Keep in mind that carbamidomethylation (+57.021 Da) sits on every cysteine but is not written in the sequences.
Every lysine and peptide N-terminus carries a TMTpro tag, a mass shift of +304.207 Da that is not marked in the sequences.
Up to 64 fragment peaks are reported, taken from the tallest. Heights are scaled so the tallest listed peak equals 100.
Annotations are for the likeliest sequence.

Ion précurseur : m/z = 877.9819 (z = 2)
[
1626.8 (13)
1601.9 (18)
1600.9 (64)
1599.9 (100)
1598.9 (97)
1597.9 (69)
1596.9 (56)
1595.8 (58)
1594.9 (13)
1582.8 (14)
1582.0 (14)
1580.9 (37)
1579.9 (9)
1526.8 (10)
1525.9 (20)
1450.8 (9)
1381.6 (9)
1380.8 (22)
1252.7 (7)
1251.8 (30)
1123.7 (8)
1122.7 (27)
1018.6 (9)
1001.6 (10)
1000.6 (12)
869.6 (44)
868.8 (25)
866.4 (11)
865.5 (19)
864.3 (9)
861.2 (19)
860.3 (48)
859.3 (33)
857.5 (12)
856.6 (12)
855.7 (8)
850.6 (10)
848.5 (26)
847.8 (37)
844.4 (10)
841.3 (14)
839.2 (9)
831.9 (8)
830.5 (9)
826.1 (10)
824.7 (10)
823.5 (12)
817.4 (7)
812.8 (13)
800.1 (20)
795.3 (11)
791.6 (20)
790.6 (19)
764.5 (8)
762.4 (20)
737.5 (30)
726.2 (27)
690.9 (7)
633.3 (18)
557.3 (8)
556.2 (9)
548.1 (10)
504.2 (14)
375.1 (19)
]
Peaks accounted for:
375.1,y3
504.2,y4
633.3,y5
762.4,y6
1018.6,y8
737.5,b1
1122.7,b4
1251.8,b5
1380.8,b6
690.9,b6^2
1580.9,b8
1123.7,b4 13C
1252.7,b5 13C
1381.6,b6 13C
1582.0,b8 13C
Candidates:
* KQQEEEAER	near certain
PTMs: only the fixed ones
Calculated monoisotopic mass: 1753.9456 Da
Error: +2.1 ppm
Explained intensity: 19%
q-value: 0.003
Neutral mass: 1753.949 Da
Order not fixed by the main ion series: A7-E8

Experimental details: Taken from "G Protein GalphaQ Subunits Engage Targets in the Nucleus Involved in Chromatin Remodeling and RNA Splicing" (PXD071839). The sample was prepared from Homo sapiens. Experimental condition: strain: HEK293A; material: cells; extract: streptavidin pulldown of biotinylated proteins; multiplexed conditions: Galphaq(Q209L)-TurboID, Galphaq(wild type)-TurboID, TurboID-CaaX control. The proteins had been digested by trypsin. MS/MS on Orbitrap Fusion, fragmentation by CID. Fragment m/z values are accurate only to about 0.5.